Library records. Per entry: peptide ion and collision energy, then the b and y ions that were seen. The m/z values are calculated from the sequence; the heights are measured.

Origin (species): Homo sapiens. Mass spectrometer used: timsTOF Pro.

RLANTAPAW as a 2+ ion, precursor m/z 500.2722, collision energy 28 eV
276.134, 100.0 <y2>
341.230, 27.1 <b3>
373.187, 29.2 <y3>
455.272, 10.6 <b4>
545.272, 41.9 <y5>
556.320, 25.0 <b5>
627.357, 93.2 <b6>
795.447, 40.7 <b8>

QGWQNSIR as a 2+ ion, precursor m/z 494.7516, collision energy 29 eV
288.203, 58.8 <y2>
372.167, 41.7 <b3>
375.235, 46.5 <y3>
489.278, 100.0 <y4>
500.225, 48.7 <b4>
617.337, 86.1 <y5>
803.416, 57.8 <y6>
860.437, 27.8 <y7>

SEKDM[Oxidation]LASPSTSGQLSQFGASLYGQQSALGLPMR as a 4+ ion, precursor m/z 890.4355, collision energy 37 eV
403.212, 52.7 <y3>
422.739, 41.7 <y8^2>
460.204, 25.7 <b4>
516.296, 28.9 <y4>
550.798, 59.6 <y10^2>
573.318, 100.0 <y5>
582.266, 32.1 <b11^2>
607.239, 17.9 <b5>
654.293, 36.2 <b13^2>
686.402, 72.0 <y6>
717.382, 23.4 <y13^2>
718.322, 14.7 <b14^2>
720.323, 33.9 <b6>
757.439, 47.7 <y7>
774.864, 4.1 <b15^2>
791.360, 30.7 <b7>
844.471, 42.7 <y8>
878.392, 29.3 <b8>
882.409, 32.6 <b17^2>
955.944, 30.7 <b18^2>
972.530, 18.8 <y9>
1063.489, 13.3 <b21^2>
1120.031, 18.3 <b22^2>
1126.578, 29.8 <y21^2>
1157.609, 30.3 <y11>
1230.073, 21.1 <b24^2>
1250.557, 26.6 <b12>